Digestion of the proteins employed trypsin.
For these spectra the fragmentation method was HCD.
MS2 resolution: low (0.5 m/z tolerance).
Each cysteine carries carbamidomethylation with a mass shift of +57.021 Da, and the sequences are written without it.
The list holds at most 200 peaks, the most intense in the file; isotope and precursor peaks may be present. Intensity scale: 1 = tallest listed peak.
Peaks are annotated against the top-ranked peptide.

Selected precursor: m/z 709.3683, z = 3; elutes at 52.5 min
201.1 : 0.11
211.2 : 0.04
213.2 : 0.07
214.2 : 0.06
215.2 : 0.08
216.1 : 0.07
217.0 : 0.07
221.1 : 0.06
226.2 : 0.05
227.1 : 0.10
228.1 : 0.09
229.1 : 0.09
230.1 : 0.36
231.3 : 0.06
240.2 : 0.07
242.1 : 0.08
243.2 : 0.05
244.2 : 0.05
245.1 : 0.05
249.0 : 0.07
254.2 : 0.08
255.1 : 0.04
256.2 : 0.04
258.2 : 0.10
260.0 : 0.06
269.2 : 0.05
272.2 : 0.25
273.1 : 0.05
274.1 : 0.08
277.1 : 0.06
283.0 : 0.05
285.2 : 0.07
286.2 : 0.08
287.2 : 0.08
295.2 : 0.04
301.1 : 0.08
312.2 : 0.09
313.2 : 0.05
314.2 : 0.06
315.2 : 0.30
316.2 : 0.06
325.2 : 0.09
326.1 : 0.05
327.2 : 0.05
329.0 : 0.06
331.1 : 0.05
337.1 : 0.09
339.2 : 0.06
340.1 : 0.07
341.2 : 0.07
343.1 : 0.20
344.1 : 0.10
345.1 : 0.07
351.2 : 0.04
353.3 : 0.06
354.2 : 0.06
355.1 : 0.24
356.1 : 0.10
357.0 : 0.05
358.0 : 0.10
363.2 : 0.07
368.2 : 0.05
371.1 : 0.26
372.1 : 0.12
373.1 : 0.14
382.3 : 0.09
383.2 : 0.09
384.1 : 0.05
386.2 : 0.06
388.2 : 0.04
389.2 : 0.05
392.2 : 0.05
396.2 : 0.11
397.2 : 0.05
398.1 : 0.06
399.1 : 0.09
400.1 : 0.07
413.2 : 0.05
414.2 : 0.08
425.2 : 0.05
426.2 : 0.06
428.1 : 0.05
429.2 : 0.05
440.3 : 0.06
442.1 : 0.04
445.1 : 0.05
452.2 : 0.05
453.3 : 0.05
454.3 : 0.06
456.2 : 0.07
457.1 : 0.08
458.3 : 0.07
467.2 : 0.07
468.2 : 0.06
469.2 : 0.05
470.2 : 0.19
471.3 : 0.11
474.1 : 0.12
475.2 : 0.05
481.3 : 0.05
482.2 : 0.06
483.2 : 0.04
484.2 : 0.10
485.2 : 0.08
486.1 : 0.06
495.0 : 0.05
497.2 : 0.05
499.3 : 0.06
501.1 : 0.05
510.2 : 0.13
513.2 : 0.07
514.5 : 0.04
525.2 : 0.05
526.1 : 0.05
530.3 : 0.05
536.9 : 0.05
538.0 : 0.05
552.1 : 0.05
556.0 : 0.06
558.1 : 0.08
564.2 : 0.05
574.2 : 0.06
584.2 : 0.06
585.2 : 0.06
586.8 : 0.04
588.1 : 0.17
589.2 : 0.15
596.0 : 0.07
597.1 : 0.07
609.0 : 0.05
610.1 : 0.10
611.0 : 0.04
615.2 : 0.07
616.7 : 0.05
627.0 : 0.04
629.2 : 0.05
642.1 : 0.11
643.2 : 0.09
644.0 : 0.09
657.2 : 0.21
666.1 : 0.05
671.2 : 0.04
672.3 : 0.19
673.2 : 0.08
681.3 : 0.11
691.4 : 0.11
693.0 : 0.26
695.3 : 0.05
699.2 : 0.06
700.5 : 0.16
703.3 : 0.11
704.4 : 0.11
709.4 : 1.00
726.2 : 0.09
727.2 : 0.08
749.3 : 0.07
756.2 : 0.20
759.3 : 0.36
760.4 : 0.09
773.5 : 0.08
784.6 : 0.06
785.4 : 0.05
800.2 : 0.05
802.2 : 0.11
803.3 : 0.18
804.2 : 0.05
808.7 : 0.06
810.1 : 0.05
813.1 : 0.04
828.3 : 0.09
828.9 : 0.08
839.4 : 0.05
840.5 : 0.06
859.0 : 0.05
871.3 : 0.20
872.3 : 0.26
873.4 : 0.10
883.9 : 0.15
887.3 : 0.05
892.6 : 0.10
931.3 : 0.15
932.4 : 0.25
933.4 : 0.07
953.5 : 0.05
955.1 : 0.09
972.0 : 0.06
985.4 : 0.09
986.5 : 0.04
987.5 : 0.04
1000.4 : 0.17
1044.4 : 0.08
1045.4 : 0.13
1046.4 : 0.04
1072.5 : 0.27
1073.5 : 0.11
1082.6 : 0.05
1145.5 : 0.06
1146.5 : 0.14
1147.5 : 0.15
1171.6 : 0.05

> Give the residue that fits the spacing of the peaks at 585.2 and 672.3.
A residue mass of 87.0, that of serine (S), matches the observed gap of 87.1.

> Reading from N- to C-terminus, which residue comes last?
The residue is arginine (R).

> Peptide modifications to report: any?
Modifications to report: none.

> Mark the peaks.
mz,ion
230.1,b3+
312.2,y2+
315.2,a4+ or b7++
343.1,b4+
399.1,y3+
470.2,y4+
585.2,y5+
629.2,b7+
672.3,y6+
673.2,y6+ isotope
693.0,y14++
703.3,precursor-H2O+++
759.3,y7+
760.4,y7+ isotope
872.3,y8+
873.4,y8+ isotope
892.6,y18++
985.4,y9+
986.5,y9+ isotope
1072.5,y10+
1073.5,y10+ isotope
1171.6,y11+

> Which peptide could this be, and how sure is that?
#1 GGDIQSAIVGGVSLLSSDASHR - 99%

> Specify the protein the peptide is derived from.
Polyketide synthase PksJ (pksJ, P40806), residues 4759 to 4780.

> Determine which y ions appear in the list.
y2, y3, y4, y5, y6, y7, y8, y9, y10, y11, y14 and y18.

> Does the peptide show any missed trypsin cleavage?
None were missed.

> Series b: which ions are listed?
b3, b4 and b7.